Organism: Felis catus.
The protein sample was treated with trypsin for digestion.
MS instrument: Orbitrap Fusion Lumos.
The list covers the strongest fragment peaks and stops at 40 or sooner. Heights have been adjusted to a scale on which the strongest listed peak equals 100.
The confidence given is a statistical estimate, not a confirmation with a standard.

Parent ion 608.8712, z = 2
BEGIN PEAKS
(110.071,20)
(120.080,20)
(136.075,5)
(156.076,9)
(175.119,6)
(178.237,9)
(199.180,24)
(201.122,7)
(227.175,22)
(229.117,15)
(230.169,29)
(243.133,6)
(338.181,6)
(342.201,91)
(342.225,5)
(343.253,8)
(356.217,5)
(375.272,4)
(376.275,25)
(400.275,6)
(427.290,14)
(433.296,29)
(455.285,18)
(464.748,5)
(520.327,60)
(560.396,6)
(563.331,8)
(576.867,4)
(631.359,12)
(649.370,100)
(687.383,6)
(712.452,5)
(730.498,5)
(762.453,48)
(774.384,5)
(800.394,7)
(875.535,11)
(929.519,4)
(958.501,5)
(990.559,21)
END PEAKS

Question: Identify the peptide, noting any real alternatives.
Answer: ILDLIESGK(+229.16) (almost certain)

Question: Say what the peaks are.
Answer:
649.37 y(4)
342.20 b(3)
520.33 y(3)
762.45 y(5)
230.17 cleaved tag
433.30 y(2)
376.28 y(1)
199.18 a(2)
227.18 b(2)
990.56 y(7)
455.29 b(4)
229.12 int LD
427.29 a(4)
631.36 y(4)-H2O
875.54 y(6)
201.12 int LD-CO
243.13 int IE
356.22 int LIE

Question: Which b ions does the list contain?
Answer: b2, b3 and b4.